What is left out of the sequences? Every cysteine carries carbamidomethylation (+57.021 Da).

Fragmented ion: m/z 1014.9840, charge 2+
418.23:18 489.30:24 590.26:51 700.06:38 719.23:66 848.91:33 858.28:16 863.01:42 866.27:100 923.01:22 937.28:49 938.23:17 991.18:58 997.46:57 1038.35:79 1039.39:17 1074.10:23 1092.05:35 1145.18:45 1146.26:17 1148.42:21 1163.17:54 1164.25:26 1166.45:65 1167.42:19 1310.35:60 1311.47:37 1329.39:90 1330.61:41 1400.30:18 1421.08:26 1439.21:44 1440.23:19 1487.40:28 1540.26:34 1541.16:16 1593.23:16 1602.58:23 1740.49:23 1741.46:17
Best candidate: LAELDSAYQTAFETAENR
Conf.: 99%
PTMs: none
Chemical formula: C87H133N23O33
Monoisotopic mass: 2027.9436 Da
Mass error: +4.8 ppm
Share of listed intensity explained: 83%
Backbone bonds with an ion: 15 of 17
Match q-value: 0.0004
Protein match: Zinc transport system substrate-binding protein (C8U37_10356, A0A2T5IPC5)
Location: 189-206
Taxon: Trichococcus patagoniensis
Observed mass: 2027.953 Da
Fragment annotation:
418.23 → y3
590.26 → y5
700.06 → b7
719.23 → y6
858.28 → y15²⁺
863.01 → b8
866.27 → y7
923.01 → y16²⁺
937.28 → y8
938.23 → y8 M+1
991.18 → b9
1038.35 → y9
1039.39 → y9 M+1
1074.10 → b10-H2O
1092.05 → b10
1148.42 → y10-H2O
1163.17 → b11
1164.25 → b11 M+1
1166.45 → y10
1167.42 → y10 M+1
1310.35 → b12
1311.47 → b12 M+1
1329.39 → y11
1400.30 → y12
1439.21 → b13
1440.23 → b13 M+1
1487.40 → y13
1540.26 → b14
1541.16 → b14 M+1
1602.58 → y14
1740.49 → b16
1741.46 → b16 M+1

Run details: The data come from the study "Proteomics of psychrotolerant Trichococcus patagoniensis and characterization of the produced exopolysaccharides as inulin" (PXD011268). Sample organism: Trichococcus patagoniensis. Conditions of this sample: strain: DSM 18806T; material: cells; treatment: growth at 30 °C; extract: French press lysate, in-gel tryptic digest; fraction: gel slice b. The protease here was trypsin. Setup: LTQ Orbitrap, CID. MS2 resolution: low (0.5 m/z tolerance).